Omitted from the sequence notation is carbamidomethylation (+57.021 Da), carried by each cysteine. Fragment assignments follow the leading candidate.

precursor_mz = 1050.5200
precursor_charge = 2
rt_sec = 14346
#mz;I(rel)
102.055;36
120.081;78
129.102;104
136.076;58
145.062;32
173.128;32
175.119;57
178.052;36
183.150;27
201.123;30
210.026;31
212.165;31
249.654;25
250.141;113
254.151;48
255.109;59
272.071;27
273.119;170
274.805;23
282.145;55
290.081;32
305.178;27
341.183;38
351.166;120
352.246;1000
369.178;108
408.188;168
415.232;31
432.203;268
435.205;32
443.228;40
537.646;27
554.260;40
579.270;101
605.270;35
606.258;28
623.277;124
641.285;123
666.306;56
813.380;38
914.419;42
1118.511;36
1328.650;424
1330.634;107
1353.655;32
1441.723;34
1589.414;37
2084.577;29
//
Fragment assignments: 175.119 (y1 +R), 432.203 (y3 +PC), 579.270 (y4 +F), 666.306 (y5 +S), 813.380 (y6 +F), 914.419 (y7 +T), 1118.511 (y9 +GF), 1328.650 (y11 +PL), 1441.723 (y12 +L), 443.228 (b5), 282.145 (b3-NH3), 369.178 (b4-NH3), 554.260 (b6-NH3), 641.285 (b7-NH3), 415.232 (a5), 255.109 (internal SGQ-H2O), 273.119 (internal SGQ), 120.081 (imm(F))
Rank 1: QGLSGQSLPLGFTFSFPCR via the M+1 peak (fair); QGLSGQ(+0.98)SLPLGFTFSFPCR (speculative)
The extra dalton could be deamidation or an isotope peak.
Species: Homo sapiens
Observed mass: 2099.025 Da (M+1 peak)

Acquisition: This sample is of Homo sapiens origin. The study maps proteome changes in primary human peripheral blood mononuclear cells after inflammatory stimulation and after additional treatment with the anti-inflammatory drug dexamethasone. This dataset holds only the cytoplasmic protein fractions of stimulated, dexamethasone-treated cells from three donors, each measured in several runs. Sample details: material: peripheral blood mononuclear cells; treatment: inflammatory stimulation plus dexamethasone; extract: cytoplasmic proteins. Enzyme: trypsin. Peptide fragmentation: HCD.